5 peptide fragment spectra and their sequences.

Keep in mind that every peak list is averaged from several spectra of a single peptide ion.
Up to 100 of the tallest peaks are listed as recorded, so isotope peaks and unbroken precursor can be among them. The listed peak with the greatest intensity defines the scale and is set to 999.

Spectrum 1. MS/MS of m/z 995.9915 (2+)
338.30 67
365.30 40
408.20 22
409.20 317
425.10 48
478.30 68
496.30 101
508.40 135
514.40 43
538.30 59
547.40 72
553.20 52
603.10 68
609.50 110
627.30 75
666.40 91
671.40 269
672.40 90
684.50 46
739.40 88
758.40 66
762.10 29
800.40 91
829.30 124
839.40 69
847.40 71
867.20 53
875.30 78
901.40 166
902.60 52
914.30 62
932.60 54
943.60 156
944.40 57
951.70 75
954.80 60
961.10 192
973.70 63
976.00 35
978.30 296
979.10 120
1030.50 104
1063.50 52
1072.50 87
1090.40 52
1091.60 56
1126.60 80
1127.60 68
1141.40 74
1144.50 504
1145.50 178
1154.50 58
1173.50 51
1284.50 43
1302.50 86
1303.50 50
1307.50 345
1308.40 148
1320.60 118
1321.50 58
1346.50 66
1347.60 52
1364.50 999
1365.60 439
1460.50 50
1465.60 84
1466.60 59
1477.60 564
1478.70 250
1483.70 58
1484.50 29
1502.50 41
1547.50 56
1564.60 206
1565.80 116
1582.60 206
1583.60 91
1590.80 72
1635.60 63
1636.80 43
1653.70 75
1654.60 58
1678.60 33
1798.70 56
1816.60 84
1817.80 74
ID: EIASILGYNETEYVAYR (99%)
Cleavages seen: 14 of 16
Annotated peaks: 338.30 y2, 409.20 y3, 508.40 y4, 671.40 y5, 800.40 y6, 901.40 y7, 1030.50 y8, 1144.50 y9, 1307.50 y10, 1364.50 y11, 1477.60 y12, 739.40 y12 2+, 1590.80 y13, 839.40 y14 2+, 514.40 b5, 627.30 b6, 684.50 b7, 847.40 b8, 1090.40 b10, 1320.60 b12, 1483.70 b13, 1582.60 b14, 1653.70 b15, 1816.60 b16, 1126.60 y9-H2O, 1346.50 y11-H2O, 496.30 b5-H2O, 609.50 b6-H2O, 666.40 b7-H2O, 829.30 b8-H2O, 943.60 b9-H2O, 1072.50 b10-H2O, 1173.50 b11-H2O, 1302.50 b12-H2O, 1465.60 b13-H2O, 1564.60 b14-H2O, 1798.70 b16-H2O, 672.40 y5 isotope, 902.60 y7 isotope, 1145.50 y9 isotope, 1308.40 y10 isotope, 1321.50 b12 isotope, 1365.60 y11 isotope, 1478.70 y12 isotope, 1484.50 b13 isotope, 1583.60 b14 isotope, 1654.60 b15 isotope

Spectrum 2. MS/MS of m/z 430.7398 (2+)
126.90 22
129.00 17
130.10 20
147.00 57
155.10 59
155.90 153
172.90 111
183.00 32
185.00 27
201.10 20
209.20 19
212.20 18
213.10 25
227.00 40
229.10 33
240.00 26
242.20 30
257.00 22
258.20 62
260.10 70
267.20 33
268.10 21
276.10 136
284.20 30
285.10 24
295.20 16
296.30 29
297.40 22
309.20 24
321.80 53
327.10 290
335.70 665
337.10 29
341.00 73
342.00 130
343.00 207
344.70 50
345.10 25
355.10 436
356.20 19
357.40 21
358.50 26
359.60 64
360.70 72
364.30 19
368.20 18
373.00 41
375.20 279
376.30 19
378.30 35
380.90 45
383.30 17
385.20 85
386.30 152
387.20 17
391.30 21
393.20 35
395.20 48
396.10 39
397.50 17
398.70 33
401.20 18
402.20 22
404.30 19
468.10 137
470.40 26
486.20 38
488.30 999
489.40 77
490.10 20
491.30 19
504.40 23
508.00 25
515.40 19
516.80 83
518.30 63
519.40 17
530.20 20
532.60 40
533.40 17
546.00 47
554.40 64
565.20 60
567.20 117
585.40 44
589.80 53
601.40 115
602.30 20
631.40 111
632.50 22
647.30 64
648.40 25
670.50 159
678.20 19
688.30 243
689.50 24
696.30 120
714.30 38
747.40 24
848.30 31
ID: GDSILVEK (99%)
Cleavages seen: 6 of 7
Annotated peaks: 147.00 y1, 276.10 y2, 375.20 y3, 488.30 y4, 601.40 y5, 688.30 y6, 172.90 b2, 260.10 b3, 486.20 b5, 585.40 b6, 714.30 b7, 335.70 y6-H2O 2+, 155.10 b2-H2O, 355.10 b4-H2O, 567.20 b6-H2O, 696.30 b7-H2O, 356.20 b4-H2O isotope, 376.30 y3 isotope, 489.40 y4 isotope, 602.30 y5 isotope

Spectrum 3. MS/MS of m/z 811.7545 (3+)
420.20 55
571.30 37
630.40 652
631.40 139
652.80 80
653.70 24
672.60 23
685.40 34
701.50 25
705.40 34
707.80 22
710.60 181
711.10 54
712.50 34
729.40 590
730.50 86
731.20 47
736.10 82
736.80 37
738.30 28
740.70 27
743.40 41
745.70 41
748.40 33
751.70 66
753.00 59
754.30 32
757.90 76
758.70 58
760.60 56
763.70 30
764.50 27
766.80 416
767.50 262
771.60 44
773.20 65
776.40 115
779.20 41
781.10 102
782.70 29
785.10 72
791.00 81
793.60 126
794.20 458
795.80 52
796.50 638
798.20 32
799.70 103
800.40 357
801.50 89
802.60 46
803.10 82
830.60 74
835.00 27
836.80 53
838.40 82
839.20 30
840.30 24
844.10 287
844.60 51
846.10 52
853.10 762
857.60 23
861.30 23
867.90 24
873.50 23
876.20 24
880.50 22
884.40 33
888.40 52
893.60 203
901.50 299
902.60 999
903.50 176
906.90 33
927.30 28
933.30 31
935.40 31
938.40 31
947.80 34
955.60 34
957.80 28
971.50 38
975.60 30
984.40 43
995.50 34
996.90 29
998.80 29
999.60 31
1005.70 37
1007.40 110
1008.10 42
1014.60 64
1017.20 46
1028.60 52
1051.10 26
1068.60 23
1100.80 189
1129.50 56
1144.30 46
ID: GPFYEHSPILYDITAVPIWSK (99%)
Cleavages seen: 10 of 20
Annotated peaks: 420.20 y3, 630.40 y5, 729.40 y6, 800.40 y7, 901.50 y8, 1014.60 y9, 731.20 b6, 1028.60 b9, 652.80 b11 2+, 710.60 b12 2+, 766.80 b13 2+, 853.10 b15 2+, 902.60 b16 2+, 1007.40 b18 2+, 1100.80 b19 2+, 844.10 b15-H2O 2+, 893.60 b16-H2O 2+, 631.40 y5 isotope, 730.50 y6 isotope, 801.50 y7 isotope

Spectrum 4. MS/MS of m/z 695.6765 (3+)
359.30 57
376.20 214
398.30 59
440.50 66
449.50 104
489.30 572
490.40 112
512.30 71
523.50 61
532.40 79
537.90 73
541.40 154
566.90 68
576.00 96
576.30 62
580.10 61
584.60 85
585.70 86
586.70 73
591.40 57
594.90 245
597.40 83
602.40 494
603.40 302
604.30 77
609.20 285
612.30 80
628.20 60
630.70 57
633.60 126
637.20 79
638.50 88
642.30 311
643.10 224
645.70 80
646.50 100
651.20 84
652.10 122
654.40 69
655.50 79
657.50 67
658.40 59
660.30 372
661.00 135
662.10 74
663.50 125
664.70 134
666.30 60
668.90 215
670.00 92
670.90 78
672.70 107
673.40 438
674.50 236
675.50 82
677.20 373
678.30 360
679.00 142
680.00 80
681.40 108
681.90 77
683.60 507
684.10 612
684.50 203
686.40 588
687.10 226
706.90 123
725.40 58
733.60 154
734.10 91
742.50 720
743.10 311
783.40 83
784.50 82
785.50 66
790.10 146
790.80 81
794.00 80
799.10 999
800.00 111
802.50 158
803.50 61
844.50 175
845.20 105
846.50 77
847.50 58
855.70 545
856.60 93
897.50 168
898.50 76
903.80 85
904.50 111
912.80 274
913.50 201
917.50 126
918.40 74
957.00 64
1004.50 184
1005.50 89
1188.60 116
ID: IFHTFHNPSSDEALINSR (99%)
Cleavages seen: 12 of 17
Annotated peaks: 376.20 y3, 489.30 y4, 602.40 y5, 673.40 y6, 802.50 y7, 917.50 y8, 1004.50 y9, 1188.60 y11, 594.90 y11 2+, 652.10 y12 2+, 794.00 y14 2+, 844.50 y15 2+, 398.30 b3, 646.50 b5, 783.40 b6, 897.50 b7, 449.50 b7 2+, 541.40 b9 2+, 642.30 b11 2+, 706.90 b12 2+, 742.50 b13 2+, 799.10 b14 2+, 855.70 b15 2+, 912.80 b16 2+ or y16 2+, 490.40 y4 isotope, 674.50 y6 isotope, 803.50 y7 isotope, 898.50 b7 isotope, 918.40 y8 isotope, 1005.50 y9 isotope

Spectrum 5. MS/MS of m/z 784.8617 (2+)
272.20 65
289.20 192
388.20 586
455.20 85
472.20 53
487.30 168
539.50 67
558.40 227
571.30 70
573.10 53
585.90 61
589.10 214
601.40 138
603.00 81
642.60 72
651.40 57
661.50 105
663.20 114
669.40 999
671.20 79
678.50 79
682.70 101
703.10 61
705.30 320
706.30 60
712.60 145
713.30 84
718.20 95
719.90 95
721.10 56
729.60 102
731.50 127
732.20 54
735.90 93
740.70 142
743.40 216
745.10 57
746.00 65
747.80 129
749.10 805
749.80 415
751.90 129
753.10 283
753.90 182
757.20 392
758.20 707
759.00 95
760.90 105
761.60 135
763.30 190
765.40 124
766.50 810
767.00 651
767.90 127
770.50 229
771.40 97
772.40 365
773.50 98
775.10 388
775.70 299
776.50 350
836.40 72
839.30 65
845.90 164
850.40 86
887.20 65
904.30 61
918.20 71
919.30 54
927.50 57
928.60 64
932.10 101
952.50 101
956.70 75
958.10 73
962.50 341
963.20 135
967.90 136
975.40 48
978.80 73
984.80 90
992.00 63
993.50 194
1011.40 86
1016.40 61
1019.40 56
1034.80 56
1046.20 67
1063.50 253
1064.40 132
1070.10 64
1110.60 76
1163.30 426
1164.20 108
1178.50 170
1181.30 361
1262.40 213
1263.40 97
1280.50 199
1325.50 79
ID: ENFDTWAM[Oxidation]AVVNR (99%)
Cleavages seen: 8 of 12
Annotated peaks: 289.20 y2, 388.20 y3, 487.30 y4, 558.40 y5, 705.30 y6, 962.50 y8, 1063.50 y9, 1178.50 y10, 1011.40 b8, 1280.50 b11, 272.20 y2-NH3, 589.10 b5-H2O, 836.40 a7, 775.70 precursor-H2O 2+, 706.30 y6 isotope

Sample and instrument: The specimen is from Schizosaccharomyces pombe. Fragmentation mode: CID. Fragment masses are of low resolution, good to about 0.5 m/z.